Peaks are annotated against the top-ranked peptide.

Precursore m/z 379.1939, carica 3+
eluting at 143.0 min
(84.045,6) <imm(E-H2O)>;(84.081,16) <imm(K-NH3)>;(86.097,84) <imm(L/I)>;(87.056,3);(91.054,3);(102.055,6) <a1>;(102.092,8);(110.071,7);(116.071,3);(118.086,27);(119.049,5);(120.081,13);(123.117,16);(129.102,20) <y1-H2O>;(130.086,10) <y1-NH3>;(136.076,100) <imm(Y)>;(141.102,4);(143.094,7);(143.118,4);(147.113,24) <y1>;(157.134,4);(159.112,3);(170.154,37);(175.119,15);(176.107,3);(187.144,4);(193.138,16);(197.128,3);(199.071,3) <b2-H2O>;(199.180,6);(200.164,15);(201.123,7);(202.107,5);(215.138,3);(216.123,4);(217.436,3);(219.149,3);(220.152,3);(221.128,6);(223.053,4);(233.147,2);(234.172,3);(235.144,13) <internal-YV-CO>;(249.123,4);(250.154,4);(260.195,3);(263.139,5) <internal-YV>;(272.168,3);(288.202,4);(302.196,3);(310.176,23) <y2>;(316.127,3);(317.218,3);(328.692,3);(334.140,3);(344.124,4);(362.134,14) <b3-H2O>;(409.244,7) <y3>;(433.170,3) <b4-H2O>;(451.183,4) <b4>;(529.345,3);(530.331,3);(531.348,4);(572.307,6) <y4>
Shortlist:
* ESYAIYVYK | 99%
Modified residues: none
Molecular formula: C55H78N10O16
Mass error: +0.1 ppm
Explained intensity: 54%
Bonds covered: 5 of 8
Observed mass: 1134.560 Da

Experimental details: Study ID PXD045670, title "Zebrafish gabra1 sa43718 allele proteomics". Species: Danio rerio. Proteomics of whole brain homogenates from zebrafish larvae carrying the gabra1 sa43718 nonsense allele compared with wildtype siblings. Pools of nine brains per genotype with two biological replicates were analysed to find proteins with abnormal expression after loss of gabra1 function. Proteolytic enzyme: trypsin. The instrument was Q Exactive.